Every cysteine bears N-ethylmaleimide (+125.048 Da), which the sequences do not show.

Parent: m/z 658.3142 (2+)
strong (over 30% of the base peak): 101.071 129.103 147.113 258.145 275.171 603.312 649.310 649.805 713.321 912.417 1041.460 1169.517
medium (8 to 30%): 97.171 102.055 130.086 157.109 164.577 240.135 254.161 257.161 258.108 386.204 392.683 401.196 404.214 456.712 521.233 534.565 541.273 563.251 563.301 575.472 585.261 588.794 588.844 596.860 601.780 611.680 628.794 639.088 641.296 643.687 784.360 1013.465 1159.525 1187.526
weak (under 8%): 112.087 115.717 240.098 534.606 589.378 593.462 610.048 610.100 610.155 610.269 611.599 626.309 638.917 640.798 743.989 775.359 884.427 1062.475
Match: RPASEGDAQEQK
Assignment confidence: 99%
Calculated monoisotopic mass: 1314.6164 Da | Precursor error: -1.9 ppm | Explained intensity: 74% | Bond coverage: 8 of 11 | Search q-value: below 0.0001 | From protein: Protein lava lamp (lva, Q8MSS1) | Residues: 622-633 | Organism: Drosophila melanogaster | Measured neutral mass: 1314.614 Da | Order not shown by the fragments: A3-E5, G6-D7
Identified fragments:
* 147.11 = y1
* 275.17 = y2
* 404.21 = y3
* 603.31 = y5
* 775.36 = y7
* 1062.48 = y10
* 1159.53 = y11
* 254.16 = b2
* 541.27 = b5
* 713.32 = b7
* 784.36 = b8
* 392.68 = b8²⁺
* 912.42 = b9
* 456.71 = b9²⁺
* 1041.46 = b10
* 521.23 = b10²⁺
* 1169.52 = b11
* 585.26 = b11²⁺
* 129.10 = y1-H2O
* 130.09 = y1-NH3
* 257.16 = y2-H2O
* 258.15 = y2-NH3
* 386.20 = y3-H2O
* 884.43 = a9
* 1013.47 = a10
* 649.31 = precursor-H2O²⁺
* 649.81 = precursor-NH3²⁺
* 240.10 = internal-QE-H2O
* 258.11 = internal-QE
* 101.07 = imm Q
* 102.06 = imm E
* 112.09 = imm R-NH3

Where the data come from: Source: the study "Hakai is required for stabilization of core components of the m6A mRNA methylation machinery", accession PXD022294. Sample origin: Drosophila melanogaster. Sample details: strain: S2R+; material: cells; genotype: control knockdown (lacZ dsRNA). The enzyme used for digestion was trypsin. Spectra were acquired by HCD fragmentation; the instrument was Q Exactive Plus.